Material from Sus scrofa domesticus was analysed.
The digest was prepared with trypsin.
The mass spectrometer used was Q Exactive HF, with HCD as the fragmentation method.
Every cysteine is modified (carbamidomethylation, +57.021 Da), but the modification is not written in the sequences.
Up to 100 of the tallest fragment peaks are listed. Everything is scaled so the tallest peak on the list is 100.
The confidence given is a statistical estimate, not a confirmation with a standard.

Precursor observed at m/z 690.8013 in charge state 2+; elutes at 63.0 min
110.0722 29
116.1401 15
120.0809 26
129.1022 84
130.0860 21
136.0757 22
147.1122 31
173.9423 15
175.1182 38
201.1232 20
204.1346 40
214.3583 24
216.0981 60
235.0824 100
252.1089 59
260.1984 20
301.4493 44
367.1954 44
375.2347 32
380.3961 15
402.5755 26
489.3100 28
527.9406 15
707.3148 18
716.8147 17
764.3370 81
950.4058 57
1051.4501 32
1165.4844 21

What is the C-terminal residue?
Residue: arginine (R).

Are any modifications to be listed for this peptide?
Yes, list deamidation on N9.

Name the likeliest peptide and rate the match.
{"SQNTWGCGN[Deamidated]SLR": "98%"}

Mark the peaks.
175.1182,y(1)
216.0981,b(2)
375.2347,y(3)
707.3148,y(6)
764.3370,y(7)
950.4058,y(8)
1051.4501,y(9)
1165.4844,y(10)

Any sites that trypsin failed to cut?
None present.